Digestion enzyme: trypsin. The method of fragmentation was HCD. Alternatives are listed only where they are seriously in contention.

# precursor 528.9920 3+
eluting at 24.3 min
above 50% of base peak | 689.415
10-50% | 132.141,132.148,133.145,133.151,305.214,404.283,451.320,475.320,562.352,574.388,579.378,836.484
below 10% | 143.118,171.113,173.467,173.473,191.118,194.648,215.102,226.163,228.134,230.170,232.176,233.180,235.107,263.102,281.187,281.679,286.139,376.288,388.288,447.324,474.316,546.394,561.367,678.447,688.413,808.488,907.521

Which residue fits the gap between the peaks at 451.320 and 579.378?
Taking the difference yields 128.058, in agreement with glutamine (Q), residue mass 128.059.

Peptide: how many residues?
Number of residues: 9.

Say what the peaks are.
[(451.32, "y1 +K[iTRAQ8plex]"), (226.16, "y1 2+"), (579.38, "y2 +Q"), (678.45, "y3 +V"), (404.28, "b1 +[iTRAQ8plex]-V"), (475.32, "b2 +A"), (574.39, "b3 +V"), (689.42, "b4 +D"), (836.48, "b5 +F"), (907.52, "b6 +A"), (561.37, "y2-H2O"), (562.35, "y2-NH3"), (281.68, "y2-NH3 2+"), (376.29, "a1"), (447.32, "a2"), (546.39, "a3"), (808.49, "a5"), (143.12, "internal AV-CO"), (171.11, "internal AV"), (215.10, "internal VD"), (228.13, "internal VQ"), (235.11, "internal DF-CO"), (263.10, "internal DF"), (286.14, "internal AVD"), (305.21, "cleaved tag")]

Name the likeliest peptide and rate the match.
  [iTRAQ8plex]-VAVDFAVQK[iTRAQ8plex] | 99%

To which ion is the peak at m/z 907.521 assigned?
The ion b6 accounts for m/z 907.521: the first 6 residues (VAVDFA), charge 1+.

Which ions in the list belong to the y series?
y1, y2 and y3.

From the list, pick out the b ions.
b1, b2, b3, b4, b5 and b6.

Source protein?
Nucleolar protein 4 (NOP4, P37838), residues 218 to 226.